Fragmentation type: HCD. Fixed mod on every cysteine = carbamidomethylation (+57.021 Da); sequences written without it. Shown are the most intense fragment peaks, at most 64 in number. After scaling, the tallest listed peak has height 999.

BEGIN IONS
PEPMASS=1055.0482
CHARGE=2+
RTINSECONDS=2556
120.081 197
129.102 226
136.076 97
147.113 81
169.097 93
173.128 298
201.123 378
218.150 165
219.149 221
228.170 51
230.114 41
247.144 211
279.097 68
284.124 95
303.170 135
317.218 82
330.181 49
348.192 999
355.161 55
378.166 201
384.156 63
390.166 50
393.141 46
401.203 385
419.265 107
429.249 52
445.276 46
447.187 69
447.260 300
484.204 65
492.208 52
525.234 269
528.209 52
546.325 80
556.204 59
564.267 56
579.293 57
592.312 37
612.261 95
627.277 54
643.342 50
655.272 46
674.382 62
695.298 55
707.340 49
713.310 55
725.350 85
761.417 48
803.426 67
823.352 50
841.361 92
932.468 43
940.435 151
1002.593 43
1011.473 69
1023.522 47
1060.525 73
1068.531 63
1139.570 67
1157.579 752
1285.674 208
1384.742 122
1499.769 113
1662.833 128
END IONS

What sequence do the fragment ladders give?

Neutral precursor mass: 2108.082 Da, from m/z 1055.0482 at charge 2+.

Starting from water plus a proton (19.018), the y series reads from the C-terminus:
y1 147.113: +128.095 = K
y2 218.150: +71.037 = A
y3 317.218: +99.068 = V
y4 445.276: +128.058 = Q
y5 546.325: +101.049 = T
y6 674.382: +128.057 = Q
y7 803.426: +129.044 = E
y8 932.468: +129.042 = E
y 1060.525: +128.057 = perhaps Q, or A + G (order unknown)
y 1157.579: +97.054 = P
y 1285.674: +128.095 = K
y 1384.742: +99.068 = V
y 1499.769: +115.027 = D
y 1662.833: +163.064 = Y
From the final y ion to the full peptide (MH+): 446.26 = a gap, not read here

b ions, from the N-terminus, starting at a proton (1.007):
b2 201.123: +200.116 = perhaps L/I + S, or T + V (order unknown)
b3 348.192: +147.069 = F
b4 447.260: +99.068 = V
b6 725.350: +278.090 = perhaps D + Y, or F + M, or M + M(+15.99) (order unknown)

Combined: [200.116 Da]FVYDVKP[128.057 Da]EEQTQVAK. These steps give only the mass of each gap.

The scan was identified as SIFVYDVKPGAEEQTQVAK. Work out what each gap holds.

200.116 Da is SI, whose residues add up to 200.116.
128.057 Da is GA, whose residues add up to 128.059.
The whole peptide comes to 2108.079 Da, against 2108.082 measured.

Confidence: near certain, 99%
What each peak is: 120.08 (Imm-F) | 129.10 (y1-H2O) | 136.08 (Imm-Y) | 147.11 (y1) | 173.13 (a2) | 201.12 (b2) | 218.15 (y2) | 219.15 (internal-FV-CO) | 228.17 (internal-VK) | 230.11 (internal-QT) | 247.14 (internal-FV) | 279.10 (internal-YD) | 317.22 (y3) | 330.18 (b3-H2O) | 348.19 (b3) | 355.16 (internal-PGAE) | 378.17 (internal-VYD) | 419.27 (a4) | 429.25 (b4-H2O) | 445.28 (y4) | 447.26 (b4) | 484.20 (internal-PGAEE) | 525.23 (internal-FVYD) | 546.33 (y5) | 579.29 (y11++) | 592.31 (b5-H2O) | 612.26 (internal-PGAEEQ) | 643.34 (y12++) | 674.38 (y6) | 707.34 (b6-H2O) | 725.35 (b6) | 803.43 (y7) | 932.47 (y8) | 1060.53 (y10) | 1139.57 (y11-H2O) | 1157.58 (y11) | 1285.67 (y12) | 1384.74 (y13) | 1499.77 (y14) | 1662.83 (y15)